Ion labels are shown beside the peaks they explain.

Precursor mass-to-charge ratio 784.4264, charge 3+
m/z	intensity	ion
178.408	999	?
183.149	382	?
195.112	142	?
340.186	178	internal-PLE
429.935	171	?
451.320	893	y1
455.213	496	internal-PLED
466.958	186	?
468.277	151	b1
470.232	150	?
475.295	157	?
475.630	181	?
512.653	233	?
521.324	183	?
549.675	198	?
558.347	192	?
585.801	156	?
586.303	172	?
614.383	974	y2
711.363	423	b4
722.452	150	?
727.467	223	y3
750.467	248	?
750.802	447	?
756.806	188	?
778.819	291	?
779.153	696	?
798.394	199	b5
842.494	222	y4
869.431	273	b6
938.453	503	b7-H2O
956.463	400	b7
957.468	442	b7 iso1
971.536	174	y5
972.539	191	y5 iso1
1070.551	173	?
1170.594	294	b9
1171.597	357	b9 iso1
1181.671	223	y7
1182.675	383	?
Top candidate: (+304.21)-YGGESASITPLEDLYK(+304.21) [99%]
Modifications: a TMTpro tag on the N-terminus and a TMTpro tag on K16
Explained intensity: 52%
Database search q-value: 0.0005
Organism: Homo sapiens
Termini: one end was not made by the enzyme
Order not shown by the fragments: G2-E4, I8-T9, P10-L11

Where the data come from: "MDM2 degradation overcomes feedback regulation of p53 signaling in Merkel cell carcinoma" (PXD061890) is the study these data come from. The sample was sourced from Homo sapiens. The proteins underwent trypsin digestion. Precursors were fragmented using HCD; instrument: Orbitrap Fusion Lumos.